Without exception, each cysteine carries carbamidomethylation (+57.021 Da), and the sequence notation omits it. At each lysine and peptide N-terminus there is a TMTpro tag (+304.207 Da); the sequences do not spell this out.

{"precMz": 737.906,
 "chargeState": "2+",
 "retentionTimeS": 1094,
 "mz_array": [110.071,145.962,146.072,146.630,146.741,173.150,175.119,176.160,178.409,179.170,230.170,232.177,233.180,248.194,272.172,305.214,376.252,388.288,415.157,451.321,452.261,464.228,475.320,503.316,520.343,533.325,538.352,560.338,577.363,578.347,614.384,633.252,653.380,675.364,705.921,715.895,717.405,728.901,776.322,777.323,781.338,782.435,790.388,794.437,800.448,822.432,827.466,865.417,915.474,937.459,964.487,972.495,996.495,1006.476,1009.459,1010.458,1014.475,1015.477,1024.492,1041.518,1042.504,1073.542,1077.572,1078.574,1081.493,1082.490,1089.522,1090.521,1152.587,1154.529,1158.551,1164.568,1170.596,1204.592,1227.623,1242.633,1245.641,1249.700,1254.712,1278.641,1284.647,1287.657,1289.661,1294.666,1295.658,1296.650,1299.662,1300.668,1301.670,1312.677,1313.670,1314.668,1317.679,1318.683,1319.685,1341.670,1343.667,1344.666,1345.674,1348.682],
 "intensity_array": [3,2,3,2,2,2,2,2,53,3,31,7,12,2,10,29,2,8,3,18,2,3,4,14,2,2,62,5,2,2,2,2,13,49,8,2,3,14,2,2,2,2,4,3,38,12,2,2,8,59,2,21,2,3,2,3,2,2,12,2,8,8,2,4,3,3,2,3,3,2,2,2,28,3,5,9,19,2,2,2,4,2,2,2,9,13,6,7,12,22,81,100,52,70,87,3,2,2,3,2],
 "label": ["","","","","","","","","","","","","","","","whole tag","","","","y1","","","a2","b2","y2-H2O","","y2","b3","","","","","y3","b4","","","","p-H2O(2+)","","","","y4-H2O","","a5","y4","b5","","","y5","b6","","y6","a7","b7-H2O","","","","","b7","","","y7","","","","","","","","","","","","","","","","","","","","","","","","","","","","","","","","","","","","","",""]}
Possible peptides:
1. PTGDFDSK - 0.99
Mods: only the fixed ones; Bond coverage: 7 of 7; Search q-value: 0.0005; Source protein: Eukaryotic translation initiation factor 3 subunit G (EIF3G, O75821); Order not shown by the fragments: none

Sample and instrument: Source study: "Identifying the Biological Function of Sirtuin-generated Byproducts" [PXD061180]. Origin (species): Homo sapiens. The study asks whether O-acetyl-ADP-ribose, a byproduct of sirtuin deacetylation, and related metabolites bind proteins. HCT116 cell lysates were treated with water or each metabolite, heated over a temperature gradient, and the soluble proteome was quantified in one TMTpro multiplex using a proteome integral solubility (PISA) assay. The runs are basic reversed-phase fractions of that single multiplex. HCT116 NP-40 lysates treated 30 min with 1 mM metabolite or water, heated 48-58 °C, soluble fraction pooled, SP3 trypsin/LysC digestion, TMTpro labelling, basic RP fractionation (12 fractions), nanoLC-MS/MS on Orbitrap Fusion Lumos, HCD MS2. Recorded for this sample: strain: HCT116; material: cell lysate; extract: soluble fraction after 48-58 °C heat gradient; multiplexed treatments: water control, O-acetyl-ADP-ribose, ADP-ribose, nicotinamide, NAD, AMP (1 mM each). Proteins were digested with trypsin. Fragmentation by HCD; spectra measured on Orbitrap Fusion Lumos.